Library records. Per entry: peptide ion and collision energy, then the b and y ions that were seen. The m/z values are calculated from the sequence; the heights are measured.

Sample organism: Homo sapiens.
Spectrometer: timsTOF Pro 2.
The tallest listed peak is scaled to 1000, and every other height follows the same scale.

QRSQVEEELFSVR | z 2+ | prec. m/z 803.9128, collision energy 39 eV
285.167, 581 <b2>;
361.219, 677 <y3>;
372.199, 645 <b3>;
500.258, 419 <b4>;
508.288, 903 <y4>;
621.372, 177 <y5>;
728.369, 161 <b6>;
750.414, 597 <y6>;
857.411, 387 <b7>;
879.457, 1000 <y7>;
986.454, 210 <b8>;
1008.500, 371 <y8>;
1099.538, 161 <b9>;
1432.707, 177 <b12>

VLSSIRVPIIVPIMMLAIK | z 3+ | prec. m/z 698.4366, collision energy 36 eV
213.160, 407 <b2>;
331.234, 398 <y3>;
378.242, 451 <b7(2+)>;
426.769, 381 <b8(2+)>;
444.318, 558 <y4>;
458.772, 425 <y8(2+)>;
483.311, 1000 <b9(2+)>;
500.308, 248 <b5>;
508.306, 425 <y9(2+)>;
539.853, 212 <b10(2+)>;
575.359, 513 <y5>;
589.387, 460 <b11(2+)>;
656.409, 239 <b6>;
706.399, 381 <y6>;
755.477, 257 <b7>;
797.501, 97 <y14(2+)>;
819.483, 434 <y7>;
897.559, 239 <y16(2+)>;
916.536, 832 <y8>;
917.556, 115 <b17(2+)>;
941.075, 646 <y17(2+)>;
965.614, 398 <b9>;
997.617, 434 <y18(2+)>;
1015.604, 195 <y9>;
1078.698, 974 <b10>;
1128.688, 186 <y10>;
1177.767, 97 <b11>;
1241.772, 97 <y11>;
1338.825, 451 <y12>;
1518.944, 248 <b14>

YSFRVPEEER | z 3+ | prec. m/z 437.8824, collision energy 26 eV
277.640, 78 <b4(2+)>;
304.162, 178 <y2>;
330.153, 163 <y5(2+)>;
433.204, 243 <y3>;
531.272, 186 <y8(2+)>;
554.272, 26 <b4>;
562.247, 54 <y4>;
574.788, 1000 <y9(2+)>;
653.341, 93 <b5>;
659.299, 189 <y5>;
758.368, 65 <y6>

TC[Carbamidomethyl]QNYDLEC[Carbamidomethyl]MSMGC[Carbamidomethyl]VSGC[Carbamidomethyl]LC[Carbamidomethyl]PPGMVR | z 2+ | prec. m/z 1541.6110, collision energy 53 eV
274.187, 1000 <y2>;
656.355, 1000 <y6>;
816.385, 614 <y7>;
1024.404, 571 <b8>;
1184.435, 714 <b9>;
1315.475, 586 <b10>;
1332.622, 357 <y12>;
1549.674, 157 <y14>

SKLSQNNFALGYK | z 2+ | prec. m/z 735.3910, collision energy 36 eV
310.176, 274 <y2>;
329.218, 411 <b3>;
367.198, 326 <y3>;
416.250, 221 <b4>;
480.282, 568 <y4>;
544.309, 253 <b5>;
551.319, 347 <y5>;
698.387, 116 <y6>;
772.395, 232 <b7>;
812.430, 263 <y7>;
926.473, 1000 <y8>;
1054.532, 232 <y9>;
1103.584, 905 <b10>;
1141.564, 432 <y10>;
1160.606, 105 <b11>;
1254.648, 537 <y11>

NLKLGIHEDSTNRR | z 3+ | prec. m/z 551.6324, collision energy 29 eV
228.134, 421 <b2>;
317.175, 310 <y5(2+)>;
331.220, 380 <y2>;
356.229, 64 <b3>;
374.688, 708 <y6(2+)>;
439.210, 257 <y7(2+)>;
445.263, 70 <y3>;
469.313, 497 <b4>;
507.739, 351 <y8(2+)>;
510.777, 205 <b9(2+)>;
546.311, 129 <y4>;
564.281, 123 <y9(2+)>;
592.792, 1000 <y10(2+)>;
633.343, 251 <y5>;
639.419, 70 <b6>;
649.334, 760 <y11(2+)>;
713.381, 597 <y12(2+)>;
748.370, 281 <y6>;
1020.547, 228 <b9>

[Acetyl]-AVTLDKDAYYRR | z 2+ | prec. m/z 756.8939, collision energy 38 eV
213.123, 468 <b2>;
314.171, 661 <b3>;
331.220, 323 <y2>;
494.283, 1000 <y3>;
728.384, 339 <y5>;
785.404, 677 <b7>;
843.411, 419 <y6>;
1019.504, 436 <b9>;
1086.533, 774 <y8>;
1182.568, 774 <b10>;
1300.664, 371 <y10>;
1338.669, 823 <b11>

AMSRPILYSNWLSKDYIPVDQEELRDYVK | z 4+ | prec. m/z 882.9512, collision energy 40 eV
328.681, 630 <b6(2+)>;
397.232, 690 <y6(2+)>;
409.245, 1000 <y3>;
446.218, 600 <b4>;
461.753, 330 <y7(2+)>;
466.755, 360 <b8(2+)>;
510.271, 370 <b9(2+)>;
524.271, 570 <y4>;
526.275, 580 <y8(2+)>;
567.292, 560 <b10(2+)>;
590.304, 220 <y9(2+)>;
656.355, 240 <b6>;
660.332, 210 <b11(2+)>;
680.373, 110 <y5>;
716.874, 500 <b12(2+)>;
745.878, 770 <y12(2+)>;
769.439, 260 <b7>;
793.457, 470 <y6>;
802.420, 480 <y13(2+)>;
824.437, 210 <b14(2+)>;
881.951, 550 <b15(2+)>;
883.952, 990 <y14(2+)>;
922.499, 560 <y7>;
932.502, 100 <b8>;
941.465, 470 <y15(2+)>;
963.483, 540 <b16(2+)>;
1005.513, 600 <y16(2+)>;
1019.534, 340 <b9>;
1020.025, 360 <b17(2+)>;
1049.029, 520 <y17(2+)>;
1051.542, 300 <y8>;
1105.571, 110 <y18(2+)>;
1133.577, 330 <b10>;
1175.599, 290 <b20(2+)>;
1179.600, 420 <y9>;
1198.610, 110 <y19(2+)>;
1294.627, 100 <y10>;
1319.656, 100 <b11>;
1432.741, 200 <b12>;
1490.749, 270 <y12>;
1493.763, 250 <y24(2+)>

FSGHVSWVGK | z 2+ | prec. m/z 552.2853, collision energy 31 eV
204.134, 605 <y2>;
303.203, 303 <y3>;
429.188, 290 <b4>;
528.257, 921 <b5>;
576.314, 1000 <y5>;
615.289, 132 <b6>;
675.382, 553 <y6>;
801.368, 290 <b7>;
869.463, 145 <y8>;
900.436, 290 <b8>

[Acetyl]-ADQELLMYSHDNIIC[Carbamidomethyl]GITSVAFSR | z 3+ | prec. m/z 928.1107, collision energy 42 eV
384.206, 981 <y7(2+)>;
409.219, 407 <y3>;
480.257, 759 <y4>;
549.274, 796 <y10(2+)>;
579.325, 944 <y5>;
605.816, 407 <y11(2+)>;
666.357, 852 <y6>;
730.312, 222 <b12(2+)>;
767.405, 1000 <y7>;
843.396, 648 <b14(2+)>;
880.489, 185 <y8>;
888.939, 444 <y16(2+)>;
937.510, 796 <y9>;
970.470, 1000 <y17(2+)>;
1008.464, 667 <b17(2+)>;
1035.990, 204 <y18(2+)>;
1092.532, 500 <y19(2+)>;
1097.541, 815 <y10>;
1102.504, 741 <b19(2+)>;
1149.074, 778 <y20(2+)>;
1210.625, 204 <y11>;
1304.607, 389 <b23(2+)>;
1323.709, 204 <y12>

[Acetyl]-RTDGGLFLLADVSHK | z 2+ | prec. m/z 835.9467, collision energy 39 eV
470.272, 85 <y4>;
472.215, 400 <b4>;
585.299, 277 <y5>;
642.321, 500 <b6>;
656.336, 77 <y6>;
769.420, 77 <y7>;
789.389, 1000 <b7>;
882.504, 177 <y8>;
902.473, 308 <b8>;
1300.690, 200 <b12>